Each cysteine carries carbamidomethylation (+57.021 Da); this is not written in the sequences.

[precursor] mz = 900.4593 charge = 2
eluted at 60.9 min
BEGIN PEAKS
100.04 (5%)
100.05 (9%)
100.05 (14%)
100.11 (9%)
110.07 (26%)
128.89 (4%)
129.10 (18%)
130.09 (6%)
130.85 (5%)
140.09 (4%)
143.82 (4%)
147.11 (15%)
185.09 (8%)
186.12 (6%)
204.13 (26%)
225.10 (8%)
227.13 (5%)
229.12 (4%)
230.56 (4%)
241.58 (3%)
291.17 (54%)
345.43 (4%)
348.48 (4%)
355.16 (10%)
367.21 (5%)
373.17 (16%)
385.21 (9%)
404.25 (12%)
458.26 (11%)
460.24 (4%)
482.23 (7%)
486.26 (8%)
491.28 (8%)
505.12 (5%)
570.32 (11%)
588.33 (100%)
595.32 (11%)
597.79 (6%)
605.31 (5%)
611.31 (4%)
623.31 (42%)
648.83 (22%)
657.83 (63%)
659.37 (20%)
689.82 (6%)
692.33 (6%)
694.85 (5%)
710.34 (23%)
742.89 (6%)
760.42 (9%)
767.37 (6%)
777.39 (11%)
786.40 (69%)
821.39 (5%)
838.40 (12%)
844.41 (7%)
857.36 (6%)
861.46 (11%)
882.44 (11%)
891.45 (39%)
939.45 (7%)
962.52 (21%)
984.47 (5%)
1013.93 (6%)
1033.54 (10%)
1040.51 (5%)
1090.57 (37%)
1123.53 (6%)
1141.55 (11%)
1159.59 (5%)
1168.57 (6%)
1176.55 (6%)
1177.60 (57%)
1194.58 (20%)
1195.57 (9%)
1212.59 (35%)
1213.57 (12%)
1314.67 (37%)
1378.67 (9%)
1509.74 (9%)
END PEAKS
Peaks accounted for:
y1+ 147.11
y2+ 204.13
y3+ 291.17
y4+ 404.25
y5+ 491.28
y6+ 588.33
y7+ 659.37
y8+ 760.42
y9+ 861.46
y10+ 962.52
y11+ 1033.54
y12+ 1090.57
y13+ 1177.60
y14+ 1314.67
y14++ 657.83
y16++ 742.89
y17++ 786.40
b2+ 229.12
b4+ 373.17
b5+ 486.26
b6+ 623.31
b7+ 710.34
b8+ 767.37
b9+ 838.40
b10+ 939.45
b11+ 1040.51
b12+ 1141.55
b13+ 1212.59
b16+ 1509.74
y1-H2O+ 129.10
y1-NH3+ 130.09
y2-H2O+ 186.12
y6-H2O+ 570.32
y13-H2O+ 1159.59
y14-H2O++ 648.83
y17-H2O++ 777.39
b4-H2O+ 355.16
b6-H2O+ 605.31
b7-H2O+ 692.33
b12-H2O+ 1123.53
b13-H2O+ 1194.58
b13-H2O++ 597.79
b15-H2O+ 1378.67
b15-H2O++ 689.82
a5+ 458.26
a6+ 595.32
precursor-H2O++ 891.45
int(PS) 185.09
int(HS) 225.10
int(PSLS) 385.21
immonium H 110.07
Top hit: LDSGIHSGATTTAPSLSGK [very high]
Elemental formula: C75H126N22O29 | Matched intensity: 85% | Bonds covered: 17 of 18 | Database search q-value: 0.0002 | Protein: Catenin beta-1 (CTNNB1, P35222) | Organism: Homo sapiens | Cleavage: one end was not made by the enzyme | Order taken from the database: L1-D2

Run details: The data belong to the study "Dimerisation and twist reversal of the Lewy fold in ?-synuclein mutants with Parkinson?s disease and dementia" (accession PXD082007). Organism of origin: Homo sapiens. The sample: material: brain; extract: sarkosyl-insoluble fraction; method: label-free LC-MS/MS, Q Exactive Plus. The digestion used trypsin. How were the ions fragmented? By HCD.